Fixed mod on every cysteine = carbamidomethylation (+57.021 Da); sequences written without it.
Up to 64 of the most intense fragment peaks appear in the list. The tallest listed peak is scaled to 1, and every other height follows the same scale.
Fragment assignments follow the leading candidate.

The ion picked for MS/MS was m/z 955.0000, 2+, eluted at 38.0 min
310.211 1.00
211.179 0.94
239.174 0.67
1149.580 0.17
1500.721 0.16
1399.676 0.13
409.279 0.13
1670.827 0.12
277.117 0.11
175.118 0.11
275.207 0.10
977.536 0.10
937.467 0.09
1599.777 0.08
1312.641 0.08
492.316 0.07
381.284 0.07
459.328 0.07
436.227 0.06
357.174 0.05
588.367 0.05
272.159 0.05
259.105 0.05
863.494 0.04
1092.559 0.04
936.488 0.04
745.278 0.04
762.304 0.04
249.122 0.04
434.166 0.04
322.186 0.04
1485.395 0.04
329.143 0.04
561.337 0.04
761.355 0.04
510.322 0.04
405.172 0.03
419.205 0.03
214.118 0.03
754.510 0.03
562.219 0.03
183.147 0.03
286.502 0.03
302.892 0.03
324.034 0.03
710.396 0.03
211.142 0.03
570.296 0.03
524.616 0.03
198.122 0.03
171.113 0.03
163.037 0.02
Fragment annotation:
- 275.207: y2
- 459.328: y4
- 588.367: y5
- 863.494: y7
- 977.536: y8
- 1092.559: y9
- 1149.580: y10
- 1312.641: y11
- 1399.676: y12
- 1500.721: y13
- 1599.777: y14
- 1670.827: y15
- 239.174: b2
- 310.211: b3
- 409.279: b4
- 510.322: b5
- 492.316: b5-H2O
- 211.179: a2
- 381.284: a4
- 171.113: internal-AV
- 272.159: internal-AVT
- 329.143: internal-QEA
- 405.172: internal-FQE
- 434.166: internal-GDNF
Proposed sequence: (+26.02)-VIAVTSYGDNFQEAIKK (confidence 85%) / something unlisted (confidence 15%)
Modified residues: an acetaldehyde adduct on the N-terminus; Calculated monoisotopic mass: 1907.9993 Da; Mass error: -7.2 ppm; Share of listed intensity explained: 78%; Bonds covered: 12 of 16; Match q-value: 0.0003; From protein: Phosphoribosylamine--glycine ligase (purD, A5FL49); Organism: Flavobacterium johnsoniae; Residues the ladder does not order: V1-I2, F11-Q12, A14-I15

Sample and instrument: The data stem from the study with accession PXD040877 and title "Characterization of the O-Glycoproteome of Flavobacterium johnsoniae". Sample organism: Flavobacterium johnsoniae UW101. Sample conditions: strain: UW101; material: soluble fraction; extract: SDS-PAGE gel bands, trypsin digest. The peptides come from proteins digested with trypsin. Which instrument? Orbitrap Fusion Lumos.